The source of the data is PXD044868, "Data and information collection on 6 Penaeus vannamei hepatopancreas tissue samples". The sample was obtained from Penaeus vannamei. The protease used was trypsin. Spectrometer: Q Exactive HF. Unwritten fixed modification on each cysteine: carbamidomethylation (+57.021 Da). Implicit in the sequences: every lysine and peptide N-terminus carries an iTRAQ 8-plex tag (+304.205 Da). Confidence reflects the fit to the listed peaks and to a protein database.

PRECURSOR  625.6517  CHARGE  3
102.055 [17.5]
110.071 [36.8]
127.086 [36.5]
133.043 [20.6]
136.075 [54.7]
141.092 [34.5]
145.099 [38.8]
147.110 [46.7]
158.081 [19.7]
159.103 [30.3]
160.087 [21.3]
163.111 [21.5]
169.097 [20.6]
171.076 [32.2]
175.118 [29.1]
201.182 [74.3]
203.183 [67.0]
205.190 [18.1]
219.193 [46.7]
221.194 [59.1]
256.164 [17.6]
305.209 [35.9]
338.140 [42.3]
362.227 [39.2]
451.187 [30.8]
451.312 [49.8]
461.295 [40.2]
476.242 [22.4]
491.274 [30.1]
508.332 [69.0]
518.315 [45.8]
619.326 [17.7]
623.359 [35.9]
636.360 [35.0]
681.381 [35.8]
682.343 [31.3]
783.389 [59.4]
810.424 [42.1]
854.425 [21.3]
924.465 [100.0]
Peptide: GVGYENPACDGK - very strong
Mods: only the fixed ones
Mass error: -6.4 ppm
Bond coverage: 11 of 11
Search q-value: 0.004
Order not fixed by the main ion series: none
Matched peaks:
ion	m/z
imm E	102.055
imm C(cam)	133.043
imm Y	136.075
whole tag	305.209
b1	362.227
y1	451.312
b2	461.295
y6(2+)	476.242
y2	508.332
b3	518.315
y3	623.359
b4	681.381
y4	783.389
b5	810.424
y5	854.425
b6	924.465